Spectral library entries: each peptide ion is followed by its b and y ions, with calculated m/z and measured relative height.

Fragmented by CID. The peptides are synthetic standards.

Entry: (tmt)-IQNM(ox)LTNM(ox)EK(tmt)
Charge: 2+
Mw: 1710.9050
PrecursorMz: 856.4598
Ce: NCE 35
mzs: [343.254, 376.276, 471.313, 505.318, 564.286, 585.356, 621.307, 652.354, 685.336, 732.391, 766.397, 845.475, 867.444, 946.523, 980.528, 1060.566, 1127.564, 1207.601, 1241.607, 1336.644, 1369.665]
intensities: [363, 999, 381, 200, 36, 381, 18, 781, 200, 272, 418, 309, 254, 272, 272, 272, 73, 73, 309, 363, 309]
assignment: ["b1", "y1", "b2", "y2", "y7^2", "b3", "y8^2", "y3", "y9^2", "b4", "y4", "b5", "y5", "b6", "y6", "b7", "y7", "b8", "y8", "b9", "y9"]

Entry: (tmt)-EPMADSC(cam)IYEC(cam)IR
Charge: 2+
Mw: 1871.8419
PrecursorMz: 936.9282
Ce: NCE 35
mzs: [359.213, 448.234, 456.266, 577.276, 587.306, 658.343, 740.340, 757.825, 773.370, 853.424, 860.402, 1013.454, 1020.433, 1100.486, 1133.517, 1215.513, 1286.550, 1296.580, 1417.591, 1425.623, 1514.644, 1585.653, 1698.737]
intensities: [370, 90, 50, 30, 90, 80, 110, 100, 709, 60, 40, 60, 90, 959, 150, 140, 140, 80, 40, 110, 999, 30, 40]
assignment: ["b1", "y3", "b2", "y4", "b3", "b4", "y5", "y12^2", "b5", "y6", "b6", "y7", "b7", "y8", "b8", "y9", "y10", "b9", "y11", "b10", "y12", "b11", "b12"]

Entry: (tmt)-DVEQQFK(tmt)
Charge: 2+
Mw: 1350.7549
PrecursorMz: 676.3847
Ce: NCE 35
mzs: [345.197, 376.276, 444.266, 523.344, 573.308, 651.403, 701.367, 779.461, 829.425, 908.504, 976.494, 1007.572]
intensities: [889, 569, 370, 679, 999, 410, 410, 769, 589, 679, 410, 599]
assignment: ["b1", "y1", "b2", "y2", "b3", "y3", "b4", "y4", "b5", "y5", "b6", "y6"]

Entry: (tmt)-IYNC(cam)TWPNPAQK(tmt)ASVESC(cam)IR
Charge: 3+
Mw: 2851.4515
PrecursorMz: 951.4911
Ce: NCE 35
mzs: [343.254, 425.708, 448.234, 506.318, 535.266, 620.361, 664.308, 703.885, 739.403, 763.377, 780.391, 844.951, 850.409, 881.439, 893.478, 921.446, 966.514, 986.517, 1002.032, 1037.041, 1045.548, 1067.518, 1095.083, 1117.056, 1159.604, 1164.571, 1174.078, 1203.120, 1255.609, 1278.614, 1283.135, 1339.677, 1406.762, 1446.704, 1477.799, 1574.762, 1688.895, 1785.948]
intensities: [120, 10, 20, 90, 230, 80, 100, 60, 20, 90, 140, 80, 250, 310, 999, 490, 150, 190, 150, 100, 110, 350, 100, 70, 280, 30, 80, 40, 490, 260, 80, 220, 70, 50, 20, 100, 20, 90]
assignment: ["b1", "y7^2", "y3", "b2", "y4", "b3", "y5", "y10^2", "y11^2", "y6", "b4", "y13^2", "y7", "b5", "y14^2", "y8", "b12^2", "y15^2", "b13^2", "y16^2", "b14^2", "b6", "b15^2", "y17^2", "b16^2", "b7", "y18^2", "b17^2", "y19^2", "b8", "b18^2", "b19^2", "y10", "b10", "y11", "b11", "y13", "y14"]

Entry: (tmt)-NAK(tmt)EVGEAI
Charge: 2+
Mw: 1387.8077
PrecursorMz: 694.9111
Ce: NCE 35
mzs: [344.213, 415.250, 451.279, 500.813, 529.324, 593.845, 629.364, 772.508, 901.551, 974.572, 1000.619, 1045.609, 1057.641]
intensities: [30, 20, 270, 220, 140, 999, 589, 30, 40, 40, 20, 40, 20]
assignment: ["b1", "b2", "b4^2", "b5^2", "b6^2", "b7^2", "b8^2", "b3", "b4", "y7", "b5", "y8", "b6"]

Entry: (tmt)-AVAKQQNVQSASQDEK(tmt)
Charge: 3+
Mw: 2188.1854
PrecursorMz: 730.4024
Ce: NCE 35
mzs: [310.676, 364.237, 374.706, 376.276, 400.276, 428.266, 453.740, 471.313, 485.288, 497.256, 505.318, 534.822, 561.285, 599.408, 610.820, 620.345, 642.367, 667.841, 677.886, 748.404, 785.431, 795.900, 835.436, 842.944, 855.525, 859.947, 895.466, 906.473, 907.466, 969.568, 993.505, 1068.636, 1121.564, 1196.695, 1220.632, 1283.727, 1354.764, 1441.796]
intensities: [20, 30, 40, 240, 30, 20, 30, 60, 120, 60, 420, 400, 210, 619, 100, 689, 350, 270, 450, 450, 250, 20, 999, 340, 110, 50, 10, 290, 410, 70, 529, 280, 270, 90, 20, 20, 20, 10]
assignment: ["y3^2", "b5^2", "y4^2", "y1", "b2", "b6^2", "y6^2", "b3", "b7^2", "y7^2", "y2", "b8^2", "y8^2", "b4", "y9^2", "y3", "b10^2", "y10^2", "b11^2", "y4", "b13^2", "y12^2", "y5", "b14^2", "b6", "y13^2", "y14^2", "y6", "b15^2", "b7", "y7", "b8", "y8", "b9", "y9", "b10", "b11", "b12"]

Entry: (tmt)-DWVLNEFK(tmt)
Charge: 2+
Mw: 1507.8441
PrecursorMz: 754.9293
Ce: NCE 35
mzs: [345.197, 376.276, 523.344, 531.276, 630.345, 652.387, 743.429, 766.430, 857.472, 879.514, 978.582, 986.514, 1133.583, 1164.661]
intensities: [569, 300, 709, 609, 809, 280, 430, 539, 320, 999, 410, 599, 200, 639]
assignment: ["b1", "y1", "y2", "b2", "b3", "y3", "b4", "y4", "b5", "y5", "y6", "b6", "b7", "y7"]

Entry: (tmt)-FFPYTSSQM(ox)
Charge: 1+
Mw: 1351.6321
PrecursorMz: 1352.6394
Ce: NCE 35
mzs: [377.239, 524.307, 569.224, 621.360, 732.287, 784.423, 829.340, 885.471, 972.503, 976.408, 1059.535, 1187.593]
intensities: [20, 430, 30, 30, 10, 380, 390, 450, 380, 350, 370, 999]
assignment: ["b1", "b2", "y5", "b3", "y6", "b4", "y7", "b5", "b6", "y8", "b7", "b8"]

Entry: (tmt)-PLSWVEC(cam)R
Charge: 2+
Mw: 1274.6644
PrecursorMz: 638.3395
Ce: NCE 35
mzs: [327.223, 335.150, 440.307, 464.192, 527.339, 563.261, 713.418, 749.340, 812.487, 836.372, 941.529, 949.456, 1101.560]
intensities: [10, 749, 150, 50, 200, 80, 240, 130, 380, 230, 999, 80, 140]
assignment: ["b1", "y2", "b2", "y3", "b3", "y4", "b4", "y5", "b5", "y6", "b6", "y7", "b7"]

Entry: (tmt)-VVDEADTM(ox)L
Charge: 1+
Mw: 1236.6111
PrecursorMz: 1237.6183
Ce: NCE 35
mzs: [428.307, 543.334, 672.377, 743.414, 858.441, 909.387, 959.488, 1106.524]
intensities: [60, 420, 210, 180, 999, 20, 380, 270]
assignment: ["b2", "b3", "b4", "b5", "b6", "y8", "b7", "b8"]

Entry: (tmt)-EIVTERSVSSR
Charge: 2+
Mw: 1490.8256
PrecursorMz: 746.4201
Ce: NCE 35
mzs: [346.196, 349.183, 359.213, 448.251, 472.297, 479.282, 510.775, 522.798, 535.283, 567.317, 571.365, 572.332, 615.848, 659.364, 672.413, 691.385, 801.456, 820.427, 921.475, 957.557, 1020.543, 1044.589, 1133.627, 1143.657, 1230.689, 1317.721]
intensities: [40, 80, 480, 80, 320, 80, 40, 40, 559, 999, 360, 240, 120, 759, 200, 599, 799, 40, 80, 160, 80, 40, 200, 80, 80, 360]
assignment: ["y6^2", "y3", "b1", "y4", "b2", "b6^2", "y9^2", "b7^2", "y5", "y10^2", "b3", "b8^2", "b9^2", "b10^2", "b4", "y6", "b5", "y7", "y8", "b6", "y9", "b7", "y10", "b8", "b9", "b10"]

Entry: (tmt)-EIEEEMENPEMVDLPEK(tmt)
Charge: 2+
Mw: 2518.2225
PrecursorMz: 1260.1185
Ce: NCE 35
mzs: [359.213, 376.276, 472.297, 505.318, 601.339, 602.371, 715.455, 730.382, 765.390, 830.482, 859.425, 929.551, 990.465, 1060.591, 1119.508, 1189.634, 1233.551, 1286.686, 1400.729, 1459.646, 1529.772, 1590.687, 1660.812, 1689.755, 1789.855, 1804.782, 1917.866, 1918.898]
intensities: [40, 120, 60, 40, 200, 989, 999, 200, 10, 360, 370, 180, 220, 140, 490, 90, 749, 450, 140, 70, 70, 130, 40, 60, 90, 240, 120, 360]
assignment: ["b1", "y1", "b2", "y2", "b3", "y3", "y4", "b4", "y11^2", "y5", "b5", "y6", "b6", "y7", "b7", "y8", "b8", "y9", "y10", "b10", "y11", "b11", "y12", "b12", "y13", "b13", "b14", "y14"]